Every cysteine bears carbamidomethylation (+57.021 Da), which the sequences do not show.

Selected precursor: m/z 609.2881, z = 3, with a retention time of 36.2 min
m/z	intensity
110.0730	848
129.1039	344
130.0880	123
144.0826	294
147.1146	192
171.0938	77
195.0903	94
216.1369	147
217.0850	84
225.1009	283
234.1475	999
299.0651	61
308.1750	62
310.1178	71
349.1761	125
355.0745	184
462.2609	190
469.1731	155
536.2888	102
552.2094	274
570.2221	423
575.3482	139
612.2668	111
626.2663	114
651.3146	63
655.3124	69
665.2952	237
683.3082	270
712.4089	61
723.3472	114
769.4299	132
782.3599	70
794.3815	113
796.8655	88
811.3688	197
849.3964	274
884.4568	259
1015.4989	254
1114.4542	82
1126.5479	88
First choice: HSEDTLQMDGHILDSK
ID confidence: secure
Other candidates: none close
Modified residues: none | Theoretical neutral mass: 1824.8312 Da | Error: +6.2 ppm | From protein: Leucine carboxyl methyltransferase 1 (LCMT1, Q9UIC8) | Organism: Homo sapiens
Fragment assignments:
110.0730 immonium H
129.1039 y1-18
130.0880 y1-17
147.1146 y1
195.0903 internal GH
216.1369 y2-18
217.0850 internal SE
225.1009 b2
234.1475 y2
308.1750 internal GHI
310.1178 internal DGH
349.1761 y3
462.2609 y4
469.1731 b4
552.2094 b5-18
570.2221 b5
575.3482 y5
626.2663 b11^2
655.3124 a6
665.2952 b6-18
683.3082 b6
712.4089 y6
769.4299 y7
796.8655 b14^2
811.3688 b7
884.4568 y8
1015.4989 y9
1114.4542 b10

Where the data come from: Sampled organism(s): Homo sapiens. Note that fragmentation was by HCD.